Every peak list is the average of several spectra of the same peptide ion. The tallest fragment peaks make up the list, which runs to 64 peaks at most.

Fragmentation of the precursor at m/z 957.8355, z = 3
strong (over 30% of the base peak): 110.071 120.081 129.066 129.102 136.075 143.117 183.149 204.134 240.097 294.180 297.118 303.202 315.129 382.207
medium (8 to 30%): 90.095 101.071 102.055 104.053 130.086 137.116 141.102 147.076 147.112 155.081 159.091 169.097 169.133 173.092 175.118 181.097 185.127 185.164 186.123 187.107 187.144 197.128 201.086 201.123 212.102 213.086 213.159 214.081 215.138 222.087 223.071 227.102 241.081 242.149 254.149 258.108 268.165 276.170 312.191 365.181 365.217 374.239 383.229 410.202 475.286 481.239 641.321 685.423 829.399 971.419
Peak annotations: 101.07 (Imm-Q) | 102.06 (a1) | 120.08 (Imm-F) | 129.10 (y1-H2O) | 130.09 (y1-NH3) | 147.11 (y1) | 186.12 (y2-H2O) | 187.11 (y2-NH3) | 204.13 (y2) | 240.10 (b2-H2O) | 241.08 (b2-NH3) | 242.15 (internal GIA) | 258.11 (b2) | 294.18 (internal PLT-H2O) | 297.12 (b3-H2O) | 303.20 (y3) | 312.19 (internal PLT) | 315.13 (b3) | 374.24 (y4) | 383.23 (internal PLTA) | 410.20 (b4-H2O) | 475.29 (y5) | 481.24 (b5-H2O) | 685.42 (y7)
Top candidate: EQGIAEFKLPDRVEC[Carbamidomethyl]VDSLPLTAVGK (90%)
Modifications: carbamidomethylation on C15
Calculated monoisotopic mass: 2870.4848 Da
Bonds covered: 8 of 25
Protein: Enterobactin synthase component E (entE, P10378)
Protein's organism: Escherichia coli
Residues the ladder does not order: E1-Q2, I4-L19, P20-L21

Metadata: The sample is from Escherichia coli. MS2 fragmentation method: HCD.